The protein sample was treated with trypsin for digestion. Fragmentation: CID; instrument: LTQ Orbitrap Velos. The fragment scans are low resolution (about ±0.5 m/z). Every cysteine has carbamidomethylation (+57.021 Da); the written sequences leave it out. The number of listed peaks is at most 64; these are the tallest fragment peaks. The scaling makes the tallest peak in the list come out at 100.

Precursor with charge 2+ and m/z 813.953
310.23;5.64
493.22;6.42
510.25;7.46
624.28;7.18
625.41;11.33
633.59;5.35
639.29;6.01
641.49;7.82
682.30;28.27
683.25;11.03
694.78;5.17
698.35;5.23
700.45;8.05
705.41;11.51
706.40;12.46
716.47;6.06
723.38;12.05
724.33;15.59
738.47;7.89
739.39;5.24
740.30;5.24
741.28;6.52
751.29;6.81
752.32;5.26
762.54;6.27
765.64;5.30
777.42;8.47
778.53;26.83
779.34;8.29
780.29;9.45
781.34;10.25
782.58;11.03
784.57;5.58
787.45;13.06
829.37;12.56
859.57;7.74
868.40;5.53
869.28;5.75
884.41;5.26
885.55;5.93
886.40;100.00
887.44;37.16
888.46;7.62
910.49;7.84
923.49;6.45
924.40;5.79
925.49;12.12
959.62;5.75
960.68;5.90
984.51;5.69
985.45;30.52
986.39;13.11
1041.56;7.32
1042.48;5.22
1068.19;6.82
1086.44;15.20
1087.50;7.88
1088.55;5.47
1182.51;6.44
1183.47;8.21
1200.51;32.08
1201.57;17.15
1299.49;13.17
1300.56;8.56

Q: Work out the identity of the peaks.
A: y4 at 510.25, y6 at 682.30, y7 at 829.37, y8 at 886.40, y9 at 985.45, y10 at 1086.44, y11 at 1200.51, y12 at 1299.49, b7 at 741.28, y8-H2O at 868.40, y8-NH3 at 869.28, y11-H2O at 1182.51, y11-NH3 at 1183.47, b3-H2O at 310.23, b6-H2O at 624.28, b7-H2O at 723.38, b7-NH3 at 724.33, b8-NH3 at 781.34, b10-H2O at 984.51, y5 or b6-NH3 at 625.41, y6 13C at 683.25, y8 13C at 887.44, y9 13C at 986.39, y10 13C at 1087.50, y11 13C at 1201.57, y12 13C at 1300.56

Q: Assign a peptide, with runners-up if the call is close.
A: LTIVNTVGFGDQINK(+8.01)
Match probability: 0.99

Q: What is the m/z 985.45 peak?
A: m/z 985.45 is identified as y9, representing the last 9 residues (VGFGDQINK), charge 1+.

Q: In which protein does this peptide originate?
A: Septin-10 (SEPTIN10, Q9P0V9), residues 121 to 135.

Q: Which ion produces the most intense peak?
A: mz=886.40; ion=y8; description=the last 8 residues (GFGDQINK), charge 1+